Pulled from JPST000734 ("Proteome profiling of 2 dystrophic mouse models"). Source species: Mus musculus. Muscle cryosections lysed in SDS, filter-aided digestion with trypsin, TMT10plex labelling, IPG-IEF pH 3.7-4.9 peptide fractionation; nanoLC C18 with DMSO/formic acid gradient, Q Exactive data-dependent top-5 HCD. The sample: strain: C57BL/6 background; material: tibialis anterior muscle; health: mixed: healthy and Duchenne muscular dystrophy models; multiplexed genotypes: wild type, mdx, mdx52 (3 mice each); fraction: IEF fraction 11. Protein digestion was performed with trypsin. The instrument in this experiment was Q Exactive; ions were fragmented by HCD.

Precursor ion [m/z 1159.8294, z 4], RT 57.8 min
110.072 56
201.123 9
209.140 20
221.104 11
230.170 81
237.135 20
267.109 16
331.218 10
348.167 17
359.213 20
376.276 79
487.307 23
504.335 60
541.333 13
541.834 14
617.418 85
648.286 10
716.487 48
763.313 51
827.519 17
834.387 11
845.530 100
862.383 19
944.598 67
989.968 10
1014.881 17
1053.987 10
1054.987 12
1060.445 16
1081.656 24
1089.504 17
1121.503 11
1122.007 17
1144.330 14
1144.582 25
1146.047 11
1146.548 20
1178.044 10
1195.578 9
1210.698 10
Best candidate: (+229.16)-EC(+57.02)EDVM(+15.99)DW(+31.99)INDK(+229.16)EAIVTSEELGQDLEHVEVLQK(+229.16) (prob. 0.35)
Peak labels:
110.072 56 immonium H
201.123 9 internal VT
209.140 20 internal HV-28
221.104 11 ?
230.170 81 intact tag
237.135 20 internal HV
267.109 16 internal EH
331.218 10 a1
348.167 17 ?
359.213 20 b1
376.276 79 y1
487.307 23 y2-17
504.335 60 y2
541.333 13 y7^2
541.834 14 y7^2 M+1
617.418 85 y3
648.286 10 b3
716.487 48 y4
763.313 51 b4
827.519 17 y5-18
834.387 11 a5
845.530 100 y5
862.383 19 b5
944.598 67 y6
989.968 10 ?
1014.881 17 ?
1053.987 10 ?
1054.987 12 ?
1060.445 16 b7-64
1081.656 24 y7
1089.504 17 ?
1121.503 11 b14^2
1122.007 17 b14^2 M+1
1144.330 14 ?
1144.582 25 ?
1146.047 11 ?
1146.548 20 ?
1178.044 10 b15^2
1195.578 9 ?
1210.698 10 y8